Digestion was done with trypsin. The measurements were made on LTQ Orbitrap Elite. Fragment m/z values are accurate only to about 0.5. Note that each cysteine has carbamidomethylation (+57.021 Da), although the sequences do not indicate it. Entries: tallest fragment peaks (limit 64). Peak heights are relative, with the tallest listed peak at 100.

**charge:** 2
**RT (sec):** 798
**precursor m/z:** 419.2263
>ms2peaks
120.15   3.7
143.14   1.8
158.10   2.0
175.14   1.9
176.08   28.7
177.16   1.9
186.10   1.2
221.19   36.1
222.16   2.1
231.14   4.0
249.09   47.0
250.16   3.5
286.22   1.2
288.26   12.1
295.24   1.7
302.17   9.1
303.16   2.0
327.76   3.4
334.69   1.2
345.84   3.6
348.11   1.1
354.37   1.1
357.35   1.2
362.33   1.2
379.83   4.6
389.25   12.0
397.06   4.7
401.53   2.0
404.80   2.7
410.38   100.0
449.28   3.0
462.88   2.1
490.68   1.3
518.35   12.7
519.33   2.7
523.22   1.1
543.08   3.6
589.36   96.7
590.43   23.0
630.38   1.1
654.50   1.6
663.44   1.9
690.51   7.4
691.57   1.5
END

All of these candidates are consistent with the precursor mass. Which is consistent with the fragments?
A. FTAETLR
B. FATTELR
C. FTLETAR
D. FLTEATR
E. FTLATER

Answer: A, FTAETLR. How many b and y ions does each candidate match? 11 for A, 6 for B, 8 for C, 5 for D and 9 for E.

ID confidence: firm
Ions assigned:
158.10 → y1-NH3
221.19 → a2
231.14 → b2-H2O
249.09 → b2
288.26 → y2
302.17 → b3-H2O
345.84 → y6^2
389.25 → y3
410.38 → precursor-H2O^2
449.28 → b4
518.35 → y4
519.33 → y4+i
589.36 → y5
590.43 → y5+i
690.51 → y6
691.57 → y6+i